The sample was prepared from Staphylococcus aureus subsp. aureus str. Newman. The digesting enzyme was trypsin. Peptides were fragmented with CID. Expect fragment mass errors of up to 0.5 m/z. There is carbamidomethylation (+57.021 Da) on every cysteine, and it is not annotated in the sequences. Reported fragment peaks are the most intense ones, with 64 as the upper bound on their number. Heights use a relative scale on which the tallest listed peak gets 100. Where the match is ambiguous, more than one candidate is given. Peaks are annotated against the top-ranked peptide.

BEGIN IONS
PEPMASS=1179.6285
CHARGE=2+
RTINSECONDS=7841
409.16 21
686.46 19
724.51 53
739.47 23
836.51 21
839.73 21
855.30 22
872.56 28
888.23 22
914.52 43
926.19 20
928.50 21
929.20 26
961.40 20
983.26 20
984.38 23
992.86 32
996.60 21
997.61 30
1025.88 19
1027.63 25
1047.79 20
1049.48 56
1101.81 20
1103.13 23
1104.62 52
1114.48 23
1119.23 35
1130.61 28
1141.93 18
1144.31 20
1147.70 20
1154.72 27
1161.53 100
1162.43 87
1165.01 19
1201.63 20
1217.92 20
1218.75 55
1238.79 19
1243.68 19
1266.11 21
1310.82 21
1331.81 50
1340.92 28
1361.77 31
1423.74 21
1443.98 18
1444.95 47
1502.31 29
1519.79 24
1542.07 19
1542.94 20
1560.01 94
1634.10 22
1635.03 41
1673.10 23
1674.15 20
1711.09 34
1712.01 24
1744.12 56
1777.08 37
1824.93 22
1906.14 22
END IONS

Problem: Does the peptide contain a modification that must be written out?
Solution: Yes, the peptide has a heavy SILAC label on K12 and a heavy SILAC label on K21.

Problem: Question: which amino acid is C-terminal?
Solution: That is lysine (K).

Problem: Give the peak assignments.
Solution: 686.46 is b(6)+ | 724.51 is y(7)+ | 839.73 is y(8)+ | 872.56 is y(16)++ | 914.52 is b(8)+ | 929.20 is y(17)++ | 1027.63 is b(9)+ | 1104.62 is y(10)+ | 1114.48 is y(20)++ | 1201.63 is y(11)-NH3+ | 1218.75 is y(11)+ | 1331.81 is y(12)+ | 1444.95 is y(13)+ | 1519.79 is b(13)+ | 1542.94 is y(14)-NH3+ | 1560.01 is y(14)+ | 1635.03 is b(14)+ | 1673.10 is y(15)+ | 1674.15 is y(15)+ isotope | 1744.12 is y(16)+ | 1777.08 is b(16)+ | 1906.14 is b(17)+

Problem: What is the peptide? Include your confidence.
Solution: MELQLAIDLLNK(+8)EDAAELANK(+8)
Posterior probability: 99%

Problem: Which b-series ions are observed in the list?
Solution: b6, b8, b9, b13, b14, b16 and b17.

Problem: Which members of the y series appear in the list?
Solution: y7, y8, y10, y11, y12, y13, y14, y15, y16, y17 and y20.

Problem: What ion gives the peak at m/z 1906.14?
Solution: m/z 1906.14 is due to b(17)+, that is, the first 17 residues (MELQLAIDLLNKEDAAE), charge 1+.